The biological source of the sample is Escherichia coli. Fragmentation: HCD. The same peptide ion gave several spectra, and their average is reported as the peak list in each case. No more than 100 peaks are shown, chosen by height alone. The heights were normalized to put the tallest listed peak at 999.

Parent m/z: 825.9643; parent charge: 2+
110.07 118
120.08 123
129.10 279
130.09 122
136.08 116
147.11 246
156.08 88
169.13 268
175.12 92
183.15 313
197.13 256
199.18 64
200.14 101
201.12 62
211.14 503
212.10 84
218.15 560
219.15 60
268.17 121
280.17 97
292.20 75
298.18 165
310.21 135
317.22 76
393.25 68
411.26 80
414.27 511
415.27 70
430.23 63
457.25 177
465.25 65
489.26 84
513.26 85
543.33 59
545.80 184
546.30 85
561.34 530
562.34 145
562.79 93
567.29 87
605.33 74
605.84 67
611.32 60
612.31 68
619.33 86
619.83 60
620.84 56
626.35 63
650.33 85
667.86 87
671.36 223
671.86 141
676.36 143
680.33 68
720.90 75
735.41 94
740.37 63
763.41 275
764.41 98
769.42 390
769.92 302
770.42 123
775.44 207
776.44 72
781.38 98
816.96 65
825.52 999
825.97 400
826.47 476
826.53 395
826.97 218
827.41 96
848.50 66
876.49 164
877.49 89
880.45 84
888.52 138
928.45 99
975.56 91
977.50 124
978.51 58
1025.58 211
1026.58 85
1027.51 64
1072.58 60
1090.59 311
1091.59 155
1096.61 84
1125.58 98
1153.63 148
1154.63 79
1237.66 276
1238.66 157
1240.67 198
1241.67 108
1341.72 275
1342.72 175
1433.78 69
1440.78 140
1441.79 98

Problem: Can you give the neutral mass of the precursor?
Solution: (m/z − 1.00728) × 2 = 1649.914 Da.

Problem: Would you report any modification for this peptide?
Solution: No modification to report.

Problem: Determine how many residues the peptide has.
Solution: It has 16 residues.

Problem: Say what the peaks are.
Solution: y1 (147.11), y2 (218.15), y3 (317.22), y4 (414.27), y5 (561.34), y6 (676.36), y7 (775.44), y8 (888.52), y9 (1025.58), y10 (1096.61), y11 (1153.63), y12 (1240.67), y13 (1341.72), y13^2+ (671.36), y14 (1440.78), y14^2+ (720.90), y15^2+ (769.42), b2 (211.14), b3 (310.21), b4 (411.26), b7 (626.35), b8 (763.41), b9 (876.49), b10 (975.56), b11 (1090.59), b11^2+ (545.80), b12 (1237.66), b12^2+ (619.33), b13^2+ (667.86), b14 (1433.78), y1-H2O (129.10), y1-NH3 (130.09), y2-H2O (200.14), y2-NH3 (201.12), b3-H2O (292.20), b4-H2O (393.25), b11-H2O (1072.58), a2 (183.15), a8 (735.41), a9 (848.50), precursor-H2O^2+ (816.96), precursor^2+ (825.97), int PV-CO (169.13), int PV (197.13), int PVA (268.17), int PVT-H2O (280.17), int PVT (298.18), int HIVD (465.25), int PVTSGA (513.26), imm. H (110.07), imm. F (120.08), y2 13C (219.15), y4 13C (415.27), b11^2+ 13C (546.30), y5 13C (562.34), b12^2+ 13C (619.83), y13^2+ 13C (671.86), b8 13C (764.41), y15^2+ 13C (769.92), y15^2+ 13C2 (770.42), y7 13C (776.44), precursor^2+ 13C (826.47), precursor^2+ 13C2 (826.97), b9 13C (877.49), y9 13C (1026.58), b11 13C (1091.59), y11 13C (1154.63), b12 13C (1238.66), y12 13C (1241.67), y13 13C (1342.72), y14 13C (1441.79)

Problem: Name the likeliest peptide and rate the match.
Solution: LPVTSGAHIVDFPVAK 99%

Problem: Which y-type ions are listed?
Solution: y1, y2, y3, y4, y5, y6, y7, y8, y9, y10, y11, y12, y13, y14 and y15.